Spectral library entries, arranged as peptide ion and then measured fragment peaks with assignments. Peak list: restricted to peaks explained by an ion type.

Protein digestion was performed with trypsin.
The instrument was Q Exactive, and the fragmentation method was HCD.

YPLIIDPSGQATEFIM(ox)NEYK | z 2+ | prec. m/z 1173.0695
	mass: 120.081 h: 9 assignment: F immonium
	mass: 129.103 h: 9 assignment: y1-H2O
	mass: 130.087 h: 5 assignment: y1-NH3
	mass: 136.076 h: 19 assignment: Y immonium
	mass: 147.113 h: 10 assignment: y1
	mass: 183.150 h: 17 assignment: int PL-CO
	mass: 199.181 h: 9 assignment: int LI-CO
	mass: 211.144 h: 44 assignment: int PL
	mass: 227.176 h: 9 assignment: int LI
	mass: 233.129 h: 27 assignment: a2
	mass: 261.124 h: 56 assignment: b2
	mass: 310.177 h: 15 assignment: y2
	mass: 324.229 h: 52 assignment: int PLI
	mass: 356.197 h: 7 assignment: b3-H2O
	mass: 374.208 h: 100 assignment: b3
	mass: 437.314 h: 21 assignment: int PLII
	mass: 459.298 h: 53 assignment: a4
	mass: 487.293 h: 70 assignment: b4
	mass: 552.341 h: 24 assignment: int PLIID
	mass: 553.264 h: 13 assignment: y4
	mass: 572.383 h: 20 assignment: a5
	mass: 600.377 h: 22 assignment: b5
	mass: 636.300 h: 11 assignment: y5-CH4SO
	mass: 700.297 h: 21 assignment: y5
	mass: 715.404 h: 75 assignment: b6
	mass: 749.385 h: 6 assignment: y6-CH4SO
	mass: 813.380 h: 10 assignment: y6
	mass: 815.875 h: 9 assignment: y14++
	mass: 896.456 h: 7 assignment: y7-CH4SO
	mass: 960.452 h: 12 assignment: y7
	mass: 1084.569 h: 5 assignment: b10
	mass: 1089.495 h: 7 assignment: y8
	mass: 1091.536 h: 5 assignment: y19++
	mass: 1126.552 h: 5 assignment: y9-CH4SO
	mass: 1190.543 h: 10 assignment: y9
	mass: 1197.582 h: 5 assignment: y10-CH4SO
	mass: 1261.581 h: 9 assignment: y10
	mass: 1446.665 h: 7 assignment: y12
	mass: 1566.750 h: 39 assignment: y14-CH4SO
	mass: 1613.725 h: 6 assignment: y14-NH3
	mass: 1630.749 h: 57 assignment: y14
	mass: 1681.773 h: 14 assignment: y15-CH4SO
	mass: 1745.779 h: 21 assignment: y15
	mass: 1794.868 h: 10 assignment: y16-CH4SO
	mass: 1858.871 h: 14 assignment: y16
Est. probability: 99%

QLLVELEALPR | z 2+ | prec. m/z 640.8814
	mass: 101.071 h: 49 assignment: a1
	mass: 102.056 h: 22 assignment: E immonium
	mass: 175.120 h: 31 assignment: y1
	mass: 214.156 h: 63 assignment: a2
	mass: 224.140 h: 29 assignment: b2-H2O
	mass: 242.150 h: 45 assignment: b2
	mass: 272.173 h: 26 assignment: y2
	mass: 337.226 h: 15 assignment: b3-H2O
	mass: 338.208 h: 23 assignment: b3-NH3
	mass: 355.236 h: 34 assignment: b3
	mass: 456.295 h: 18 assignment: y4
	mass: 585.338 h: 25 assignment: y5
	mass: 631.879 h: 52 assignment: prec-H2O++
	mass: 698.424 h: 52 assignment: y6
	mass: 827.464 h: 100 assignment: y7
	mass: 926.534 h: 88 assignment: y8
	mass: 1039.618 h: 94 assignment: y9
Est. probability: 99%

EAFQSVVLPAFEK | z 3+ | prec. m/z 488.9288
	mass: 101.072 h: 5 assignment: Q immonium
	mass: 102.055 h: 9 assignment: a1
	mass: 120.081 h: 100 assignment: F immonium
	mass: 129.102 h: 12 assignment: y1-H2O
	mass: 130.087 h: 10 assignment: y1-NH3
	mass: 141.103 h: 4 assignment: int PA-CO
	mass: 147.113 h: 22 assignment: y1
	mass: 169.097 h: 11 assignment: int PA
	mass: 216.098 h: 6 assignment: int QS
	mass: 296.161 h: 15 assignment: y5++
	mass: 316.165 h: 8 assignment: int PAF
	mass: 347.171 h: 3 assignment: int AFQ
	mass: 423.223 h: 11 assignment: y3
	mass: 445.208 h: 8 assignment: int PAFE
	mass: 458.206 h: 6 assignment: b4-H2O
	mass: 494.260 h: 7 assignment: y4
	mass: 545.235 h: 7 assignment: b5-H2O
	mass: 591.314 h: 54 assignment: y5
	mass: 644.303 h: 5 assignment: b6-H2O
	mass: 704.402 h: 12 assignment: y6
	mass: 803.460 h: 11 assignment: y7
Est. probability: 99%